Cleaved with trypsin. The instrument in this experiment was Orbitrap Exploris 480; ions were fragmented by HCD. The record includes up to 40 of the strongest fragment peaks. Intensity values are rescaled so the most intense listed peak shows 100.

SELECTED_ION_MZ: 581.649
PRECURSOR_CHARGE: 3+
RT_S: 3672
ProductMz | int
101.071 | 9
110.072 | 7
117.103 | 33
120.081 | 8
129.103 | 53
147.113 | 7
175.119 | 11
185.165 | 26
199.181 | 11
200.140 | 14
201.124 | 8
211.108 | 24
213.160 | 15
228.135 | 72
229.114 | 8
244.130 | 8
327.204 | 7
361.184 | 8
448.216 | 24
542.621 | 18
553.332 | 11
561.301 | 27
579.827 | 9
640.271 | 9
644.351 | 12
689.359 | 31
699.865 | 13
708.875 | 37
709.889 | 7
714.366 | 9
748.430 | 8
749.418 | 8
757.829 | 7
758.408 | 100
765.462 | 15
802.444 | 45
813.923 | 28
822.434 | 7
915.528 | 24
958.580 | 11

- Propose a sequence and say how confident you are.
  1) VQVEEN(deam)KILQISGER: high

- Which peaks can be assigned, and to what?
  758.408 y13++; 228.135 b2+; 802.444 y7+; 708.875 y12++; 689.359 y6+; 813.923 y14-NH3++; 561.301 y5+; 448.216 y4+; 915.528 y8+; 211.108 b2-NH3+; 200.140 a2+; 699.865 y12-H2O++; 644.351 y11++; 175.119 y1+; 579.827 y10++; 101.071 immonium Q; 361.184 y3+; 244.130 internal-N(deam)K; 201.124 internal-IS; 327.204 b3+; 822.434 y14++

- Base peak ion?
  You are looking at y13++ at m/z 758.408, which corresponds to the last 13 residues (VEENKILQISGER), charge 2+.